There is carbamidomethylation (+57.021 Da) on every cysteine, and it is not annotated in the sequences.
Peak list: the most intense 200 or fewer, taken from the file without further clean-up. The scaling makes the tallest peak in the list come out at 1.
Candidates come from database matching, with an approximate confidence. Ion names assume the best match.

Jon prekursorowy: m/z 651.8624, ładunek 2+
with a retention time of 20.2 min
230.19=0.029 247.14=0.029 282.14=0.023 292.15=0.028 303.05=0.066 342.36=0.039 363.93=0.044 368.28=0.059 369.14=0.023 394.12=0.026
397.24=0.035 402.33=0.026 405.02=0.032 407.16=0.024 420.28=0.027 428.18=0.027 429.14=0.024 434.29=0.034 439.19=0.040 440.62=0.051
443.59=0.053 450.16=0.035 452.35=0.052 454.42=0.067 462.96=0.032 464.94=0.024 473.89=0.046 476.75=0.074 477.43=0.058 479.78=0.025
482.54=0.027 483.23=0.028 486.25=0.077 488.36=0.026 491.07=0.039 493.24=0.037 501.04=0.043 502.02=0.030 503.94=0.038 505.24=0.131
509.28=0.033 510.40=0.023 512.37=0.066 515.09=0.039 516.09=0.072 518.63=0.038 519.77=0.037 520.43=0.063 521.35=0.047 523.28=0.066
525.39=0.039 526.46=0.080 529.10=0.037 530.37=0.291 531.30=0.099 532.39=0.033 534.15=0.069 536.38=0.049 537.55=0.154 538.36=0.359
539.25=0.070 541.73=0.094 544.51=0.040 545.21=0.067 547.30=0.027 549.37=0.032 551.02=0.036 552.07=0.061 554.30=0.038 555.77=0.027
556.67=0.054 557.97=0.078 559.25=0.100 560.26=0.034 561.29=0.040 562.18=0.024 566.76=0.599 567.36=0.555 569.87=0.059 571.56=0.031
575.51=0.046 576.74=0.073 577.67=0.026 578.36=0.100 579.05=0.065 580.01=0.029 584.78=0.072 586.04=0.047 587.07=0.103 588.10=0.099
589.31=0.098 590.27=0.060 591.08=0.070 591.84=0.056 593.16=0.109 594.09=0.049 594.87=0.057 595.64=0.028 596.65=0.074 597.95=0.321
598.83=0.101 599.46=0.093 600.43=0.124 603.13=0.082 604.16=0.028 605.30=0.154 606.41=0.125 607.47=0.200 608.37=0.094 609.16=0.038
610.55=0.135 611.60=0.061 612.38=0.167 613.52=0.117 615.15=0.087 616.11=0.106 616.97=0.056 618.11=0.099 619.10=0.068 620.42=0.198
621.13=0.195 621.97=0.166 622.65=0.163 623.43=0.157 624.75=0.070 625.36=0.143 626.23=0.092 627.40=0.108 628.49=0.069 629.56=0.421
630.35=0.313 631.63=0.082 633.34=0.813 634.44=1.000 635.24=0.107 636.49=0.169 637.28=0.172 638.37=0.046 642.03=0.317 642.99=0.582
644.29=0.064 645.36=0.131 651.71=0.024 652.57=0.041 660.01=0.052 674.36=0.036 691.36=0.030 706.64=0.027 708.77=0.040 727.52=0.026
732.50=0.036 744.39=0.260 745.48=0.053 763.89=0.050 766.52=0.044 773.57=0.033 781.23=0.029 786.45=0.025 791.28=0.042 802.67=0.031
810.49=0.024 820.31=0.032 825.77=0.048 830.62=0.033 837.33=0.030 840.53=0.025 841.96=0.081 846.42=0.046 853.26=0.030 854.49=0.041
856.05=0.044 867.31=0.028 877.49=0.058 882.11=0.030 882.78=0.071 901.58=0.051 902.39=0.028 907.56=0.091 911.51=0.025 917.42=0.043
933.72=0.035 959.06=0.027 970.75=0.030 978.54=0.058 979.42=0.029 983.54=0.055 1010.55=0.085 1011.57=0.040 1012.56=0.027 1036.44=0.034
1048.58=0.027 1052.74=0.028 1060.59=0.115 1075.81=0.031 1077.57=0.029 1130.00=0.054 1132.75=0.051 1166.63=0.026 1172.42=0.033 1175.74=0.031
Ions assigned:
  566.76 y10²⁺
  642.99 prec-H2O²⁺
  538.36 y9²⁺
  530.37 y4
  744.39 y6
  645.36 y5
  627.40 y5-H2O
  559.25 b6
  531.30 y4 13C
  907.56 y7
  978.54 y8
  745.48 y6 13C
  901.58 b9
  560.26 b6 13C
  979.42 y8 13C
  902.39 b9 13C
  402.33 y3
ID: GIGPAYVDKVQR
ID confidence: very strong
Next best: none found
Mods: none
Explained intensity: 17%
Bonds covered: 8 of 11
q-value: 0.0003
Species: Staphylococcus aureus

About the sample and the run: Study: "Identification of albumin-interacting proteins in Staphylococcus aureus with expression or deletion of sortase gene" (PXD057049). This one is from Staphylococcus aureus. Sample conditions: genotype: srtA deletion; treatment: albumin bait; extract: albumin pull-down. The protease used was trypsin. Data were collected with CID fragmentation on LTQ Orbitrap Elite. Fragment m/z values are accurate only to about 0.5.